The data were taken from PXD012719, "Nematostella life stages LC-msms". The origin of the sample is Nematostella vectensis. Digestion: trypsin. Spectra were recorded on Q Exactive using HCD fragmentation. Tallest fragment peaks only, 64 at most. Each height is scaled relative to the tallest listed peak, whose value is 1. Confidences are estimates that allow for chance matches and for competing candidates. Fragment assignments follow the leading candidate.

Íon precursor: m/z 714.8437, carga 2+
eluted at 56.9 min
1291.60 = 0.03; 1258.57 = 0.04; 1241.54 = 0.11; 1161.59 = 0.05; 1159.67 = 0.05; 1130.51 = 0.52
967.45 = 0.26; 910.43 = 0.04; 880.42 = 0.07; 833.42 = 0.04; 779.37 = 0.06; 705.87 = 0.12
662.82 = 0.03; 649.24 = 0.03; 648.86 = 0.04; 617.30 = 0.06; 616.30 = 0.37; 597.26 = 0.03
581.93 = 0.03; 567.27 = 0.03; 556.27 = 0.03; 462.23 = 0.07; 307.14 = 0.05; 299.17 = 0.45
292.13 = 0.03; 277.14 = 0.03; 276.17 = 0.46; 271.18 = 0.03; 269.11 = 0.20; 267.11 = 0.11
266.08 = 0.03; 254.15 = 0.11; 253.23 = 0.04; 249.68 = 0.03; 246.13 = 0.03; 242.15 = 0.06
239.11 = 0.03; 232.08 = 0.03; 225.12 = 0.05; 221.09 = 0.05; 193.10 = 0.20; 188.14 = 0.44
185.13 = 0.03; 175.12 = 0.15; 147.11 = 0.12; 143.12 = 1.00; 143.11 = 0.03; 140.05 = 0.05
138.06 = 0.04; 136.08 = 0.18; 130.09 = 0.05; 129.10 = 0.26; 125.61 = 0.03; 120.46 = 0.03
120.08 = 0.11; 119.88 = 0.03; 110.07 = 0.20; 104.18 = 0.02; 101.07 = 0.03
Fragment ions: 175.12 [y(1)+ +R], 276.17 [y(2)+ +T], 616.30 [y(6)+], 779.37 [y(7)+ +Y], 880.42 [y(8)+ +T], 967.45 [y(9)+ +S], 1130.51 [y(10)+ +Y], 1258.57 [y(11)+ +Q], 299.17 [b(2)+ +[+57.0215]-LQ], 462.23 [b(3)+ +Y], 910.43 [b(7)+], 1241.54 [y(11)-NH3+], 143.12 [a(1)+], 271.18 [a(2)+], 292.13 [int. QY], 101.07 [imm(Q)], 136.08 [imm(Y)]
Candidates, best first:
  [+57.0215]-LQYSTYPAGDTR, 0.85
Mods: carbamidomethylation on the N-terminus
Formula: C62H93N17O22
Calculated monoisotopic mass: 1427.6681 Da
Precursor error: +3.3 ppm
Explained intensity: 56%
Species: Nematostella vectensis
Observed mass: 1427.673 Da